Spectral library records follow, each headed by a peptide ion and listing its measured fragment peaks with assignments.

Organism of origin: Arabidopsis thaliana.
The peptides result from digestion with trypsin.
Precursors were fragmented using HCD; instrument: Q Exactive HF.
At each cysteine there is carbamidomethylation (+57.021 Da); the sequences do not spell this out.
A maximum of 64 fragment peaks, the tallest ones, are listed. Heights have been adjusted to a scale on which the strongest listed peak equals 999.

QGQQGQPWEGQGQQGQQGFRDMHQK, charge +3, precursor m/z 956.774
1) 168.08/40 [b2-H2O]
2) 169.06/45 [b2-NH3]
3) 186.09/115 [b2]
4) 240.10/60
5) 257.12/36 [int(QQ)]
6) 257.16/36 [y2-H2O]
7) 258.15/48 [y2-NH3]
8) 275.17/54 [y2]
9) 284.14/49 [int(PW)]
10) 296.14/59 [b3-H2O]
11) 297.12/330 [b3-NH3]
12) 314.15/281 [b3]
13) 331.17/31
14) 408.15/76
15) 412.23/52 [y3]
16) 413.18/49 [int(PWE)]
17) 420.15/34
18) 424.19/62 [b4-H2O]
19) 425.18/184 [b4-NH3]
20) 442.20/62 [b4]
21) 465.17/83
22) 481.22/34 [b5-H2O]
23) 482.20/228 [b5-NH3]
24) 499.23/106 [b5]
25) 516.25/51
26) 543.27/107 [y4]
27) 592.25/38
28) 593.23/54
29) 598.26/35 [int(PWEGQ)]
30) 609.27/109 [b6-H2O]
31) 610.26/99 [b6-NH3]
32) 627.28/64 [b6]
33) 666.32/40 [y11^2+]
34) 730.35/32 [y12^2+]
35) 748.01/44
36) 822.89/86 [y14^2+]
37) 898.39/30
38) 906.91/55 [y16-NH3^2+]
39) 911.40/30
40) 915.43/242 [y16^2+]
41) 945.10/74
42) 950.77/188 [p-H2O^3+]
43) 970.94/49 [y17-H2O^2+]
44) 971.44/67 [y17-NH3^2+]
45) 979.95/140 [y17^2+]
46) 984.44/49
47) 1018.49/53 [y8]
48) 1048.46/63
49) 1057.47/61
50) 1072.99/80 [y18^2+]
51) 1104.49/41
52) 1112.51/97 [y19-H2O^2+]
53) 1113.00/226 [y19-NH3^2+]
54) 1121.51/999 [y19^2+]
55) 1146.54/35 [y9]
56) 1177.03/73 [y20-NH3^2+]
57) 1205.54/57 [y21-NH3^2+]
58) 1214.06/170 [y21^2+]
59) 1261.07/31
60) 1269.58/84 [y22-NH3^2+]
61) 1278.09/30 [y22^2+]
62) 1331.63/55 [y11]
63) 1644.77/31 [y14]
64) 1699.76/37
Assignment confidence: near certain